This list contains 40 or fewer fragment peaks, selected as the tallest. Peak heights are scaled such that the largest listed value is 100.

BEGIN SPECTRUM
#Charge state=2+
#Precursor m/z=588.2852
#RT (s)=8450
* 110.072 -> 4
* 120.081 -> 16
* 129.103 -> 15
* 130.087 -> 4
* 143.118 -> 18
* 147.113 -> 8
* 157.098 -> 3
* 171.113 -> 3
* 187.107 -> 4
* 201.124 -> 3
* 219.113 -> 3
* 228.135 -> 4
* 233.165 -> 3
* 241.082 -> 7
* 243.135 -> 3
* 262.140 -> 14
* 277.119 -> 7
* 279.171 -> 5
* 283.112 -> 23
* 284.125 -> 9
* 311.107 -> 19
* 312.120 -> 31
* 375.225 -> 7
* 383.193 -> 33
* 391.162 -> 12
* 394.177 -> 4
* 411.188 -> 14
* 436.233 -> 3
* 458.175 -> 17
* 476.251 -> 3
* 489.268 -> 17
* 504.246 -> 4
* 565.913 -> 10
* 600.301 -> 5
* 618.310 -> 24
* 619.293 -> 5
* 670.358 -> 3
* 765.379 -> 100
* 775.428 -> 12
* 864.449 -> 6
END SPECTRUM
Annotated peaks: 147.113 (y1 +K), 262.140 (y2 +D), 375.225 (y3 +L), 489.268 (y4 +N), 618.310 (y5 +E), 765.379 (y6 +F), 383.193 (y6++), 864.449 (y7 +V), 241.082 (b2 +[Gln->pyro-Glu]-QE), 312.120 (b3 +A), 411.188 (b4 +V), 129.103 (y1-H2O), 130.087 (y1-NH3), 600.301 (y5-H2O), 284.125 (a3), 143.118 (internal AV-CO), 171.113 (internal AV), 228.135 (internal NL), 277.119 (internal FE), 391.162 (internal FEN), 504.246 (internal FENL), 120.081 (imm F)
Match: [Gln->pyro-Glu]-QEAVFENLDK
Match confidence: 0.99
Molecular formula: C52H78N12O19; Calculated monoisotopic mass: 1174.5506 Da; Precursor mass error: +4.4 ppm; Intensity explained: 74%; Bond coverage: 8 of 9; Protein: Sulfide:quinone oxidoreductase, mitochondrial (SQOR, Q9Y6N5); Residues: 271-280; Protein's organism: Homo sapiens; Precursor neutral mass: 1174.556 Da; Order not shown by the fragments: Q1-E2

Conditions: The sample was prepared from Homo sapiens. Sample details: material: colorectal tissue, microdissected cells (FFPE); clinical group: normal mucosa. The protease used was trypsin. Method used for fragmentation: HCD.